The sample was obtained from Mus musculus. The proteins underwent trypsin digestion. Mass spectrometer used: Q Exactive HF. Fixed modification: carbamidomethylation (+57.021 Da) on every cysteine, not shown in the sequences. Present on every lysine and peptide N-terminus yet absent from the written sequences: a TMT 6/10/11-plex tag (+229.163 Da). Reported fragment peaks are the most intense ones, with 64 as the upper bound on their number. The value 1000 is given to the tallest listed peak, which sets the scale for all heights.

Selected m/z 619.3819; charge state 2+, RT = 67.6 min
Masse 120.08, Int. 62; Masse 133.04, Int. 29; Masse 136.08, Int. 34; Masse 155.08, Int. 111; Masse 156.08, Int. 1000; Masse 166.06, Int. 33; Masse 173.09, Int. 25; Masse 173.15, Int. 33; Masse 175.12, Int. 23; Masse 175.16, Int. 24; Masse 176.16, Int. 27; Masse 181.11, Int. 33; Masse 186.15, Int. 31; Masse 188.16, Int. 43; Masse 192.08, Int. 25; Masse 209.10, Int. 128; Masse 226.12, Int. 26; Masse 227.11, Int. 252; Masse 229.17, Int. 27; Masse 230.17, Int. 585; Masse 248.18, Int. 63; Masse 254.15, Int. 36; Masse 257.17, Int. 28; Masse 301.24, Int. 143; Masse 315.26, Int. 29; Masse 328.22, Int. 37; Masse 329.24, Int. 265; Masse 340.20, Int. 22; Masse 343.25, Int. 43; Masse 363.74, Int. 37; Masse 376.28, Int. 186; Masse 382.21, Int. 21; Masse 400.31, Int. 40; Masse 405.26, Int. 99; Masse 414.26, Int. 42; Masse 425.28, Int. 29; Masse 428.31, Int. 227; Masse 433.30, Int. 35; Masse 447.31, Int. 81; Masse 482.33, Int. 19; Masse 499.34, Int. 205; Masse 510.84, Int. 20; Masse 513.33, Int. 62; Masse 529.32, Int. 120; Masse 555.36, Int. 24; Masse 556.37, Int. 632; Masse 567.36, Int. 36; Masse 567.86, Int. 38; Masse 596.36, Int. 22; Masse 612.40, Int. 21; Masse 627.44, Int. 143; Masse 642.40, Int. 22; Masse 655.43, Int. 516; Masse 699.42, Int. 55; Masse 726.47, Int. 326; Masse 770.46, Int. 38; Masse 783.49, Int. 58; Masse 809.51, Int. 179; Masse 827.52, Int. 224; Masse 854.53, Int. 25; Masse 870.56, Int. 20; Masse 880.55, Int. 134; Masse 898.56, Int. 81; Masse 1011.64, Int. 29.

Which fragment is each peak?
156.08 (y1 +H) | 227.11 (y2 +A) | 340.20 (y3 +L) | 329.24 (b1 +V) | 428.31 (b2 +V) | 499.34 (b3 +A) | 556.37 (b4 +G) | 655.43 (b5 +V) | 726.47 (b6 +A) | 827.52 (b7 +T) | 898.56 (b8 +A) | 1011.64 (b9 +L) | 209.10 (y2-H2O) | 809.51 (b7-H2O) | 880.55 (b8-H2O) | 301.24 (a1) | 400.31 (a2) | 627.44 (a5) | 870.56 (a8) | 155.08 (AT-H2O internal) | 173.09 (AT internal) | 230.17 (whole tag)

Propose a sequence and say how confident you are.
  VVAGVATALAH - 90%

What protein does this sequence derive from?
Hemoglobin subunit beta-2 (Hbb-b2, P02089), residues 134 to 144 (shared; other genes: 3).

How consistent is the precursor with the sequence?
The mass error is +8.0 ppm, as the calculated m/z is 619.3769.

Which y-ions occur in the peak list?
y1, y2 and y3.